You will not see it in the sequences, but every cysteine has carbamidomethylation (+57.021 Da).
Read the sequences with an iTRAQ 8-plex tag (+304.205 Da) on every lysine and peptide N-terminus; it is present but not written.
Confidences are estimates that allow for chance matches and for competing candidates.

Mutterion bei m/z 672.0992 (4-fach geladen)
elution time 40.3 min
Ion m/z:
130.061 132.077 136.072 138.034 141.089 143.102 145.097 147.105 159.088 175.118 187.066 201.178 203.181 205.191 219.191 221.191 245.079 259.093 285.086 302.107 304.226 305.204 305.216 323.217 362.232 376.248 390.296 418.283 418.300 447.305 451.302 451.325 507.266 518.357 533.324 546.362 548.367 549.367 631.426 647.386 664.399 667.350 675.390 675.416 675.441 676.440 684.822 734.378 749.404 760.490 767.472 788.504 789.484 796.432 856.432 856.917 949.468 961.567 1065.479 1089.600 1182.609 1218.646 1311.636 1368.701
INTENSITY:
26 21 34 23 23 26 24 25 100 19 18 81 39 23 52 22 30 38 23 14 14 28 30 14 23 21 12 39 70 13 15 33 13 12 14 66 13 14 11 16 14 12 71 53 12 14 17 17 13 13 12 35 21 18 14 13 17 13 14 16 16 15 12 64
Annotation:
ion	m/z
tag ion	305.216
b1	418.300
y1	451.325
a2	518.357
b2	546.362
b3	675.416
y10 2+	734.378
b4	788.504
y13 2+	949.468
b6	1089.600
y7	1182.609
b7	1218.646
y8	1311.636
Suggested sequence: LQEIWDEVGESDEERDK
ID confidence: very high
Other contenders: none in contention
Mass error: +10.6 ppm | Share of listed intensity explained: 24% | Residues whose order the peaks leave open: W5-D6, V8-G9, S11-D16

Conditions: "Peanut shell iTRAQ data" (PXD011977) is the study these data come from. Taxonomy: Arachis hypogaea. Peptides were generated by digestion with trypsin. Spectra from TripleTOF 5600.